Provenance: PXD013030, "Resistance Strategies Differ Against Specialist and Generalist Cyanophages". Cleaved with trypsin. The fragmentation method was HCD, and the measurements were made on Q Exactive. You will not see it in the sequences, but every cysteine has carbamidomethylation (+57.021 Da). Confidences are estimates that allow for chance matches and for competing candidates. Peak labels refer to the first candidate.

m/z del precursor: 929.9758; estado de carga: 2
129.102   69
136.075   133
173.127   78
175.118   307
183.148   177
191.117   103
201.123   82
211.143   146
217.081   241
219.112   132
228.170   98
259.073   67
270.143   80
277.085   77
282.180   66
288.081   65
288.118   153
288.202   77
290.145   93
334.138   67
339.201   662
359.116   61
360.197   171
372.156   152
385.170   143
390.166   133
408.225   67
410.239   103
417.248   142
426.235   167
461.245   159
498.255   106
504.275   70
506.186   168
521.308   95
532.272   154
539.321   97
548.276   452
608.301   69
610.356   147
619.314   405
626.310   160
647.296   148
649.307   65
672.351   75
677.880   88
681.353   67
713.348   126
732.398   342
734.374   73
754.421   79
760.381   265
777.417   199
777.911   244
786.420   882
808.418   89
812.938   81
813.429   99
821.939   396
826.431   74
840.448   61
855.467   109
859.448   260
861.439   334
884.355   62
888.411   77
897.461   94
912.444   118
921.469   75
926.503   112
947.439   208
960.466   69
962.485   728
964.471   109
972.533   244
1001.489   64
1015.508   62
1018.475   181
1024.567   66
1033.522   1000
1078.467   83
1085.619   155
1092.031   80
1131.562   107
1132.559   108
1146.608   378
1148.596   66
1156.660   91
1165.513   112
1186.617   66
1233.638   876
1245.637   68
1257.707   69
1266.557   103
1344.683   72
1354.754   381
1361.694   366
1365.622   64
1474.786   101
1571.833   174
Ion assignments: y1 = 175.118, y2 = 288.202, y3 = 417.248, y4 = 532.272, y5 = 647.296, y6 = 760.381, y7 = 859.448, y8 = 972.533, y9 = 1085.619, y10 = 1156.660, y11 = 1257.707, y12 = 1354.754, y12^2 = 677.880, b2 = 219.112, a2 = 191.117, prec-17^2 = 921.469
Best hit: FANGDPTALLVIDN(deam)ELR, almost certain
Mods: deamidation on N14
Molecular formula: C82H131N21O28
Theoretical neutral mass: 1857.9472 Da
Explained intensity: 16%
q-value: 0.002
Precursor neutral mass: 1857.937 Da
Stretches of unproven order: F1-A2, N3-D5